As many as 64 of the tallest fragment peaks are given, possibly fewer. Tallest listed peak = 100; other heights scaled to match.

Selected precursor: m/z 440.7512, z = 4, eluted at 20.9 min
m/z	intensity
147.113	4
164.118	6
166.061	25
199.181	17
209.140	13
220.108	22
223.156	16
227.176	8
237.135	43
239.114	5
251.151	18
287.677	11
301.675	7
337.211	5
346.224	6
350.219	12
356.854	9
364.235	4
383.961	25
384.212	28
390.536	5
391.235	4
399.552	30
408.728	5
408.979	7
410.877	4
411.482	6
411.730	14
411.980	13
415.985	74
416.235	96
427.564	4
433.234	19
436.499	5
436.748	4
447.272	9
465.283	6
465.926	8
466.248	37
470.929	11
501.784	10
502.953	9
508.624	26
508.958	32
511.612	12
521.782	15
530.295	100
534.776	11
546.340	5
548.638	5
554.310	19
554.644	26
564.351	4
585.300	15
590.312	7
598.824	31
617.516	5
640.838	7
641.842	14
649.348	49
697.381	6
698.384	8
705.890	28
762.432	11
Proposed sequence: VHLLTHGGGQGRRPFK
Estimated confidence: confident
Theoretical neutral mass: 1758.9754 Da
Matched intensity: 70%
Backbone bonds with an ion: 9 of 15
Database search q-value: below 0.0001
Order taken from the database: G8-R13, P14-F15
Peak annotations: [(530.295, "y10^2"), (416.235, "y15^4+i"), (415.985, "y15^4"), (649.348, "y12^2"), (237.135, "b2"), (508.958, "y14^3+i"), (598.824, "y11^2"), (399.552, "y11^3"), (705.890, "y13^2"), (554.644, "y15^3+i"), (508.624, "y14^3"), (554.310, "y15^3"), (433.234, "y12^3"), (251.151, "int. HL"), (199.181, "int. LL-CO"), (223.156, "int. HL-CO"), (521.782, "y10-NH3^2"), (209.140, "a2"), (350.219, "b3"), (470.929, "y13^3"), (762.432, "y14^2"), (501.784, "y9^2"), (227.176, "int. LL"), (640.838, "y12-NH3^2"), (590.312, "y11-NH3^2"), (465.283, "int. HLLT"), (697.381, "y13-NH3^2"), (546.340, "b5-H2O"), (436.499, "parent-NH3^4"), (239.114, "int. TH"), (147.113, "y1"), (364.235, "int. HLL"), (564.351, "b5"), (436.748, "parent-NH3^4+i"), (391.235, "y3")]

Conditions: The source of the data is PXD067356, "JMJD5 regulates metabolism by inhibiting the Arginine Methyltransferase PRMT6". The study's record names Homo sapiens and Mus musculus. Sample conditions: genotype: JMJD5 catalytically dead mutant. The digest was prepared with trypsin. The instrument was Orbitrap Fusion Lumos, and the fragmentation method was HCD.